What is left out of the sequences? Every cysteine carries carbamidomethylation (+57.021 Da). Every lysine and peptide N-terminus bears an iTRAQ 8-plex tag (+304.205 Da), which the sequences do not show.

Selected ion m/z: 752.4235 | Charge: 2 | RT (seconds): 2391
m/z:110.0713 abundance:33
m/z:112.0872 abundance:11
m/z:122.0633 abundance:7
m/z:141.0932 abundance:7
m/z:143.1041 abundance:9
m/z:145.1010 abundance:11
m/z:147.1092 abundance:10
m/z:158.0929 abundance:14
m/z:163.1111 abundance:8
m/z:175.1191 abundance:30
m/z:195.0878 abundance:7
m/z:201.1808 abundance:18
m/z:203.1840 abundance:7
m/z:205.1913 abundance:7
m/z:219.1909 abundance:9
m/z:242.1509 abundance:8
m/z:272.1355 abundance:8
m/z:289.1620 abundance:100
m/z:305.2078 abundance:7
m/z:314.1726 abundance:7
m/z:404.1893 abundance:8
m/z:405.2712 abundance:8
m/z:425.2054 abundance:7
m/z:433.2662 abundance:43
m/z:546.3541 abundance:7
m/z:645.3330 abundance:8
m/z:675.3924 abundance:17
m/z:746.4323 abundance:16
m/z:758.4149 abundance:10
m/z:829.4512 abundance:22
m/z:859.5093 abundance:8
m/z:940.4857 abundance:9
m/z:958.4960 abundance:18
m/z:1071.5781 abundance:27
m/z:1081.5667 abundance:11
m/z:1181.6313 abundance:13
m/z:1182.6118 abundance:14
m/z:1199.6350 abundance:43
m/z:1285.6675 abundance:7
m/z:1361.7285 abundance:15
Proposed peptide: QLEALQLDGGR 99%
PTMs: only the fixed ones; Elemental formula: C57[13C]7H110N19[15N]O21; Calculated monoisotopic mass: 1502.8360 Da; Cleavages seen: 8 of 10
Peak identities:
289.1620	y3
433.2662	b1
175.1191	y1
1071.5781	y10
829.4512	y8
958.4960	y9
675.3924	b3
746.4323	b4
158.0929	y1-17
112.0872	immonium R-17
758.4149	y7
940.4857	y9-18
272.1355	y3-17
645.3330	y6
859.5093	b5
405.2712	a1
404.1893	y4
242.1509	internal-LQ
314.1726	internal-LEA
546.3541	b2

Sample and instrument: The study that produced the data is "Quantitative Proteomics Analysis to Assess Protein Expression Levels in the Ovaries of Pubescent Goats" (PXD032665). Sample species: Capra hircus. Conditions of this sample: strain: Anhui white goat; material: ovary; itraq mix: prepubertal and pubertal ovaries. Protease: trypsin. The mass spectrometer was Q Exactive HF.